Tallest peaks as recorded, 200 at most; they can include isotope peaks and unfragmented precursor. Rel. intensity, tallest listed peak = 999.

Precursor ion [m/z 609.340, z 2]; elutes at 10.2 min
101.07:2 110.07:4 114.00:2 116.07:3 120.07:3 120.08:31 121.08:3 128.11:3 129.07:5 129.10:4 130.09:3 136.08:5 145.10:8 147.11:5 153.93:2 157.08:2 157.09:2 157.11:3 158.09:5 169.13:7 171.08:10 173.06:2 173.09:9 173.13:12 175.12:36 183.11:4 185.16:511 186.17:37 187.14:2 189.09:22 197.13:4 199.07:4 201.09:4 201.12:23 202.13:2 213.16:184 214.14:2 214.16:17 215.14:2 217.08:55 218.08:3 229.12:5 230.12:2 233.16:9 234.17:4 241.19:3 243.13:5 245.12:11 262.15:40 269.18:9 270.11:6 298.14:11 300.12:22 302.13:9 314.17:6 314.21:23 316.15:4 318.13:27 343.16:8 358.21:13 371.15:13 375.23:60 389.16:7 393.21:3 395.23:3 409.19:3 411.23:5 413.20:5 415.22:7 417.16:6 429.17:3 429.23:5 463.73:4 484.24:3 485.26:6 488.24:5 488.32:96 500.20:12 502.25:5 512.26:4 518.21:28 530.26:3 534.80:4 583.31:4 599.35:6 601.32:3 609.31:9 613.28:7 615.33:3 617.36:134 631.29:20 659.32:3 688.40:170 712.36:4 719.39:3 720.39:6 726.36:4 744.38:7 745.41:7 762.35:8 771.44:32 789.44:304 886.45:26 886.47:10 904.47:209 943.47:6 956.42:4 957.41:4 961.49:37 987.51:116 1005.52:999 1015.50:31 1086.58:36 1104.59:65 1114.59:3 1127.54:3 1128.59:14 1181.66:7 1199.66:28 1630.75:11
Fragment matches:
- y1 +R, 175.12
- y2 +S, 262.15
- y3 +L, 375.23
- y4 +I, 488.32
- y5 +E, 617.36
- y6 +A, 688.40
- y7 +T, 789.44
- y7 2+, 395.23
- y8 +D, 904.47
- y9 +T, 1005.52
- y10 +V, 1104.59
- b2 +LV, 213.16
- b3 +T, 314.21
- b4 +D, 429.23
- b6 +TA, 601.32
- y1-H2O, 157.11
- y1-NH3, 158.09
- y2-NH3, 245.12
- y3-NH3, 358.21
- y5-H2O, 599.35
- y7-H2O, 771.44
- y8-H2O, 886.47
- y9-H2O, 987.51
- y10-H2O, 1086.58
- b4-H2O, 411.23
- b6-H2O, 583.31
- b7-H2O, 712.36
- a2, 185.16
- TA-CO internal, 145.10
- TA internal, 173.09
- VT-CO internal, 173.13
- VT-H2O internal, 183.11
- TD-CO internal, 189.09
- TD-H2O internal, 199.07
- AE internal, 201.09
- VT internal, 201.12
- EI-CO internal, 215.14
- TD internal, 217.08
- EI internal, 243.13
- VTD-H2O internal, 298.14
- TDT-H2O internal, 300.12
- TAE internal, 302.13
- AEI internal, 314.17
- VTD internal, 316.15
- TDT internal, 318.13
- TDTA internal, 389.16
- TAEI internal, 415.22
- DTAE internal, 417.16
- a2 isotope, 186.17
- VT internal isotope, 202.13
- b2 isotope, 214.16
- TD internal isotope, 218.08
Proposed peptides:
- LVTDTAEILSR - 99%
Calculated mass: 1216.6663 Da
Matched intensity: 87%
Order not shown by the fragments: none

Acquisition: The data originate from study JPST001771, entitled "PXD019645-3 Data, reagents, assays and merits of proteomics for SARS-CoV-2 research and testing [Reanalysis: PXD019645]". Sample details: material: cells. Peptides were generated by digestion with trypsin. Acquisition instrument: Orbitrap Fusion Lumos.